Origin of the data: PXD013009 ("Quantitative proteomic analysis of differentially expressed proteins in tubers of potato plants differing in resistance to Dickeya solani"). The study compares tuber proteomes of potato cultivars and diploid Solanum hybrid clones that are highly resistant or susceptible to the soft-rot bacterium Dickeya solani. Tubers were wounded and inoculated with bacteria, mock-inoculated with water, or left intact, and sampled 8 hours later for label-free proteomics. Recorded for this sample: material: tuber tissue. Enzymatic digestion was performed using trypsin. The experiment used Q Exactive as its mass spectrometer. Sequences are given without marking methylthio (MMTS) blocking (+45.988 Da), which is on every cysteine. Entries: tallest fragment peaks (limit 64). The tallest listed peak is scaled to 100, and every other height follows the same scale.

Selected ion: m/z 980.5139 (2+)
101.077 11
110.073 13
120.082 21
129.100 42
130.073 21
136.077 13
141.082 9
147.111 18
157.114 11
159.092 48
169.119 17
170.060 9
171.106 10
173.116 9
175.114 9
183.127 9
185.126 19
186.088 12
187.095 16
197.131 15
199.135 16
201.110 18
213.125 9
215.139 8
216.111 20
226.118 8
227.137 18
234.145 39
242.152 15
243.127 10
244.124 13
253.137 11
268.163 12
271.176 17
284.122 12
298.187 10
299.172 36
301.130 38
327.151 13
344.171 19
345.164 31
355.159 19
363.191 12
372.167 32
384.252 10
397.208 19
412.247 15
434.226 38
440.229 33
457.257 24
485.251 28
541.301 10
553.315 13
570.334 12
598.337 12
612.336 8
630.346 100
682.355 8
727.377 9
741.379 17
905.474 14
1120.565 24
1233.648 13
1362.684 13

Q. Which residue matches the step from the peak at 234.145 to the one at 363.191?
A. The distance between the peaks is 129.046, which fits the residue mass of glutamate (E), 129.043.

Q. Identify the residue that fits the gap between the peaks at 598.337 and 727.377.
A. A gap of 129.040 fits glutamate (E), residue mass 129.043.

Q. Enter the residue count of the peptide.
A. Peptide length = 18 residues.

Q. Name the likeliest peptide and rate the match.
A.
1. WGGALLELSQFQPVAESK: 0.99

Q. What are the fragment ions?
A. 120.08 immonium F, 147.11 y1, 159.09 immonium W, 186.09 int GGA, 197.13 int PV, 216.11 a2, 226.12 int QP, 234.15 y2, 242.15 int GAL, 299.17 int GGAL, 301.13 b3, 344.17 a4, 363.19 y3, 372.17 b4, 397.21 int PVAE, 434.23 y4, 457.26 a5, 485.25 b5, 598.34 b6, 612.34 y6-H2O, 630.35 y6, 727.38 b7, 741.38 y7-NH3, 905.47 y8, 1120.57 y10, 1233.65 y11, 1362.68 y12

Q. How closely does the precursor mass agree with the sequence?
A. Expected m/z 980.5124; deviation +1.6 ppm.